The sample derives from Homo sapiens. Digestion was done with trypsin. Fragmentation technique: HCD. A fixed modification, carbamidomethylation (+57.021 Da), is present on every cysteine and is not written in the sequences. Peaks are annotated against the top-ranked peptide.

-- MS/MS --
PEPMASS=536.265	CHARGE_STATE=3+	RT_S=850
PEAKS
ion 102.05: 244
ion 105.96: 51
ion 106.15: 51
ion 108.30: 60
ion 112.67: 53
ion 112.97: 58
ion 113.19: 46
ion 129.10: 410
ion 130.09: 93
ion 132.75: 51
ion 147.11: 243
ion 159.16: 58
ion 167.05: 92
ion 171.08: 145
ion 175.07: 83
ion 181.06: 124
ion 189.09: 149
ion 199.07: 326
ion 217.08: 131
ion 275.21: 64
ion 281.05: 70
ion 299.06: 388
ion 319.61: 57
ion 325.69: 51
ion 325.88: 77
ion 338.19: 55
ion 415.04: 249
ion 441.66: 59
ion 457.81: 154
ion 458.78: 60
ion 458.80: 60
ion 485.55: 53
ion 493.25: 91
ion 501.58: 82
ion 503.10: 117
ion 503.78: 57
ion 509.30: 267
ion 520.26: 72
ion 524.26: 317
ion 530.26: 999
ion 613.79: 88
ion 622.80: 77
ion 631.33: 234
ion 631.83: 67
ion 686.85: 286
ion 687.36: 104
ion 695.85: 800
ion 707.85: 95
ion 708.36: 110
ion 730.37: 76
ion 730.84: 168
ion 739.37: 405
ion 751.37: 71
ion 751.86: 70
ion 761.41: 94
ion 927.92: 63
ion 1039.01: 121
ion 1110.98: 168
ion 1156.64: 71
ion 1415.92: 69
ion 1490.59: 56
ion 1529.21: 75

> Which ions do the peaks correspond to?
147.11	y1
275.21	y2
761.41	y6
509.30	y8^2
631.33	y10^2
695.85	y11^2
739.37	y12^2
217.08	b2
730.84	b12^2
129.10	y1-H2O
130.09	y1-NH3
686.85	y11-H2O^2
730.37	y12-H2O^2
199.07	b2-H2O
102.05	a1
189.09	a2
530.26	parent-H2O^3

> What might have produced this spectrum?
[+42.0106]-SSEEDKKEEEVKK
Probability: 99%

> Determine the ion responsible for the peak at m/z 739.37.
mz=739.37; ion=y12^2; description=the last 12 residues (SEEDKKEEEVKK), charge 2+

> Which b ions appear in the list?
b2 and b12.

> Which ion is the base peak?
The ion observed at m/z 530.26 is parent-H2O^3. It represents the whole peptide after loss of water.

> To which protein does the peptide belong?
General vesicular transport factor p115 (USO1, O60763), residues 631 to 643.